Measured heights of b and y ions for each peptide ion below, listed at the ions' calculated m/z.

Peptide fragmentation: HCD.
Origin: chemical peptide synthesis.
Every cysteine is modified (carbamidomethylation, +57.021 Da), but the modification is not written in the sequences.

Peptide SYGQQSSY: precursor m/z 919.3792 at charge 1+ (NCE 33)
251.10[100] "b2+"
436.18[53] "b4+"
564.24[40] "b5+"
269.11[27] "y2+"
308.12[23] "b3+"
484.20[23] "y4+"
182.08[22] "y1+"
651.27[15] "b6+"
356.15[8] "y3+"
669.28[5] "y6+"

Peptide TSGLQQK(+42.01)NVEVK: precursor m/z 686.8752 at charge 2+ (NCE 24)
886.50[100] "y7+"
1014.56[93] "y8+"
758.44[58] "y6+"
592.84[56] "y10++"
147.11[51] "y1+"
375.22[46] "y3+"
507.78[46] "y8++"
588.34[42] "y5+"
246.18[39] "y2+"
246.11[37] "b3+"
636.35[34] "y11++"
1226.64[32] "b11+"
359.19[29] "b4+"
564.32[29] "y9++"
998.53[28] "b9+"
1184.66[23] "y10+"
487.25[22] "b5+"
1127.57[19] "b10+"
474.29[18] "y4+"
189.09[14] "b2+"
785.42[13] "b7+"
615.31[12] "b6+"
899.46[8] "b8+"

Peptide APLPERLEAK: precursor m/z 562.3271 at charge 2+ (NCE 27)
842.47[100] "y7+"
169.10[43] "b2+"
526.81[43] "y9++"
218.15[36] "y2+"
906.50[36] "b8+"
282.18[21] "b3+"
421.74[21] "y7++"
478.28[21] "y8++"
955.56[21] "y8+"
147.11[14] "y1+"
977.54[14] "b9+"

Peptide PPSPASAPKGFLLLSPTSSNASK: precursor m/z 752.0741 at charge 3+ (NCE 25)
878.42[100] "y9+"
791.39[89] "y8+"
688.90[67] "b14++"
991.51[62] "y10+"
732.42[48] "b15++"
608.30[41] "b7+"
632.36[39] "b13++"
1104.59[31] "y11+"
575.82[12] "b12++"
833.45[10] "b9+"
987.04[10] "y20++"
1030.55[9] "y21++"
282.14[8] "b3+"
450.23[8] "b5+"
147.11[7] "y1+"
519.27[6] "b11++"
537.27[6] "b6+"
1054.55[6] "b22++"
694.34[5] "y7+"
890.47[5] "b10+"
1079.08[5] "y22++"
234.14[4] "y2+"
396.20[4] "y8++"
1037.54[4] "b11+"
439.71[3] "y9++"
1217.67[3] "y12+"

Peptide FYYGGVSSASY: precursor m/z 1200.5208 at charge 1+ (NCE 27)
687.31[100] "b6+"
311.14[60] "b2+"
588.25[59] "b5+"
890.39[48] "y9+"
774.35[37] "b7+"
514.21[31] "y5+"
269.11[27] "y2+"
727.33[27] "y8+"
474.20[26] "b3+"
932.41[25] "b9+"
670.30[16] "y7+"
861.38[16] "b8+"
1019.45[16] "b10+"
531.22[14] "b4+"
613.28[12] "y6+"
340.15[11] "y3+"
427.18[10] "y4+"
182.08[5] "y1+"
1053.45[3] "y10+"

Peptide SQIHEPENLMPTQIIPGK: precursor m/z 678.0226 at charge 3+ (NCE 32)
301.19[100] "y3+"
853.51[85] "y8+"
935.42[71] "b8+"
595.28[58] "b5+"
1048.51[53] "b9+"
427.26[35] "y8++"
468.21[26] "b8++"
524.76[23] "b9++"
1179.55[22] "b10+"
414.27[18] "y4+"
821.38[15] "b7+"
204.13[14] "y2+"
466.24[14] "b4+"
216.10[10] "b2+"
756.46[9] "y7+"
147.11[8] "y1+"
984.55[8] "y9+"
655.41[7] "y6+"
492.78[6] "y9++"
527.36[5] "y5+"
692.34[3] "b6+"
329.18[2] "b3+"
411.19[2] "b7++"
809.90[2] "b14++"
1097.64[2] "y10+"
378.73[1] "y7++"
753.36[1] "b13++"

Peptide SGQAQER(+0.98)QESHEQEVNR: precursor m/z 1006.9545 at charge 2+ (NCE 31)
998.47[100] "y8+"
1255.57[23] "y10+"
1127.51[13] "y9+"
774.37[12] "y6+"
645.33[11] "y5+"
911.43[9] "y7+"
273.12[8] "b3+"
289.16[8] "y2+"
601.26[8] "b6+"
344.16[7] "b4+"
517.27[7] "y4+"
388.23[6] "y3+"
472.22[6] "b5+"
175.12[5] "y1+"
862.88[3] "b15++"
870.90[3] "y14++"
835.38[2] "y13++"
1239.53[2] "b11+"

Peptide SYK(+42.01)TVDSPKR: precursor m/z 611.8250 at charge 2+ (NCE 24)
802.44[100] "y7+"
486.78[88] "y8++"
602.33[79] "y5+"
487.30[66] "y4+"
421.21[42] "b3+"
701.39[36] "y6+"
972.55[34] "y8+"
175.12[22] "y1+"
736.35[21] "b6+"
522.26[10] "b4+"
400.27[7] "y3+"

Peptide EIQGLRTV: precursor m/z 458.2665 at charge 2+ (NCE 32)
545.34[100] "y5+"
673.40[80] "y6+"
375.24[22] "y3+"
488.32[10] "y4+"
219.13[6] "y2+"
118.09[5] "y1+"
243.13[4] "b2+"
337.20[2] "y6++"
786.48[1] "y7+"

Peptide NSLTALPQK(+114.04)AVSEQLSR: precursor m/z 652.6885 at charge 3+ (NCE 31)
678.87[100] "y11++"
719.37[31] "y6+"
889.47[17] "y8+"
735.41[16] "y12++"
818.44[15] "y7+"
202.08[10] "b2+"
315.17[10] "b3+"
1356.72[10] "y11+"
821.45[8] "y14++"
1131.61[7] "y9+"
632.34[5] "y5+"
503.29[4] "y4+"
877.99[4] "y15++"
175.12[3] "y1+"
262.15[3] "y2+"
566.31[3] "y9++"
375.24[2] "y3+"
416.21[2] "b4+"
600.34[2] "b6+"
630.34[2] "y10++"
770.93[2] "y13++"
1259.67[2] "y10+"
487.25[1] "b5+"
921.51[1] "y16++"

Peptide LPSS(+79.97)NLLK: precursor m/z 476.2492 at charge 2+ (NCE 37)
147.11[100] "y1+"
419.71[50] "y7++"
260.20[42] "y2+"
579.22[19] "b5+"
211.14[10] "b2+"
373.28[10] "y3+"
838.41[9] "y7+"
487.32[7] "y4+"
244.17[4] "y4++"
692.30[4] "b6+"

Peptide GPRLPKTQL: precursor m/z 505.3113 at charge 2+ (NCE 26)
649.41[100] "b6+"
439.76[78] "b8++"
750.46[40] "b7+"
424.27[28] "b4+"
260.16[25] "y2+"
361.21[21] "y3+"
375.73[15] "b7++"
586.36[12] "y5+"
311.18[8] "b3+"
521.32[7] "b5+"
699.44[6] "y6+"
132.10[5] "y1+"
325.21[5] "b6++"
261.16[3] "b5++"
476.80[3] "y8++"
489.30[2] "y4+"